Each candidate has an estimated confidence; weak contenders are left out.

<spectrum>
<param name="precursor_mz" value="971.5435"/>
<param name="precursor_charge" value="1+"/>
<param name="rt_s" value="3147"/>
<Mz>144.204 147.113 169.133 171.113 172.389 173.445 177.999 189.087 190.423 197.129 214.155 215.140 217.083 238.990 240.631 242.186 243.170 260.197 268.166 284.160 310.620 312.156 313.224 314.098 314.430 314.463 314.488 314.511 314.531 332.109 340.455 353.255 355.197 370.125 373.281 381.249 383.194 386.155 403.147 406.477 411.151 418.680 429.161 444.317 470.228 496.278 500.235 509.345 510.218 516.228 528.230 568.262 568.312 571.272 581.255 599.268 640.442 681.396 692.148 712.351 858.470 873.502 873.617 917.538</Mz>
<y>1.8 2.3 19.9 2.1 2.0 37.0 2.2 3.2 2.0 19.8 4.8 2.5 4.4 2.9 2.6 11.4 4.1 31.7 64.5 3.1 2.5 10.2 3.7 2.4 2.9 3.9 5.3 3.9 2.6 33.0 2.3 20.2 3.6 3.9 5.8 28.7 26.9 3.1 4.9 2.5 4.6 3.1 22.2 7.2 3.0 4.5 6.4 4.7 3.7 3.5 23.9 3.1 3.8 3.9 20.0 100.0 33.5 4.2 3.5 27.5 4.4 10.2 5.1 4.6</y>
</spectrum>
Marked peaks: y(2) (260.20), y(3) (373.28), y(4) (444.32), y(6) (640.44), b(2) (217.08), b(3) (332.11), b(4) (429.16), b(5) (528.23), b(6) (599.27), b(7) (712.35), y(2)-18 (242.19), b(4)-18 (411.15), b(5)-18 (510.22), b(6)-18 (581.26), a(2) (189.09), a(5) (500.24), a(6) (571.27), int. PV-28 (169.13), int. VA (171.11), int. PV (197.13), int. PVA (268.17), int. DPV (312.16), int. AIK (313.22), int. PVAI (381.25), int. DPVA (383.19), int. PVAIK (509.35)
Match: SEDPVAIKI
Posterior probability: 99%
Close rivals: none found
Elemental formula: C43H74N10O15; Precursor mass error: +2.8 ppm; Explained intensity: 74%; Cleavages seen: 6 of 8; Protein match: Ubiquitin carboxyl-terminal hydrolase 10 (USP10, Q14694); Position in protein: 388-396; Measured neutral mass: 970.536 Da; Order not shown by the fragments: S1-E2, K8-I9

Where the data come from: Sample: Homo sapiens. Peptides analyzed as is, no protease digest. Acquired on Orbitrap Fusion.